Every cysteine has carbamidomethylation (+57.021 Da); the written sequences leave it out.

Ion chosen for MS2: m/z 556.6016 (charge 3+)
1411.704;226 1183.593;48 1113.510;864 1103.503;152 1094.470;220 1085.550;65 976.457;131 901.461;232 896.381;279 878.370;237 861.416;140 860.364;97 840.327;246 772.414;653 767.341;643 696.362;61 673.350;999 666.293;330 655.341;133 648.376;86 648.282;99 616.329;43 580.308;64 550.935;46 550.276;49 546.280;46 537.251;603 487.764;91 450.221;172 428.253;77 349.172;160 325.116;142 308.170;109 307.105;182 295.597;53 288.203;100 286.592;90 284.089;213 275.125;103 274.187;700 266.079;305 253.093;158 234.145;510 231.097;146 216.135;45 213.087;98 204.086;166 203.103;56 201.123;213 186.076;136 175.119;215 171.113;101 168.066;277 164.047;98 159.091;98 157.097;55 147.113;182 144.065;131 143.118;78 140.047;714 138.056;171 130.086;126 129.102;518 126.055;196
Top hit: KGIESTGVETESTDSK (confidence 0.99)
Mods: none | Chemical formula: C67H114N18O31 | Calculated mass: 1666.7897 Da | Mass error: -4.1 ppm | Intensity explained: 48% | Protein's organism: Nematostella vectensis
Annotation:
673.350	b7
772.414	b8
767.341	y7
537.251	y5
129.102	y1-H2O
234.145	y2
666.293	y6
896.381	y8
878.370	y8-H2O
901.461	b9
147.113	y1
450.221	y4
349.172	y3
231.097	int(ET)
655.341	b7-H2O
130.086	y1-NH3
171.113	int(GI)
648.282	y6-H2O
213.087	int(ET-H2O)
143.118	int(GI-CO)
428.253	b4
203.103	int(ET-CO)
157.097	int(GV)
216.135	y2-H2O
616.329	b6

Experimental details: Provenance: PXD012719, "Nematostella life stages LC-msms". The sample analysed here came from Nematostella vectensis. Protease used: trypsin. Instrument of acquisition: Q Exactive. Fragments with a clear isotope pattern were recalculated as singly charged ions.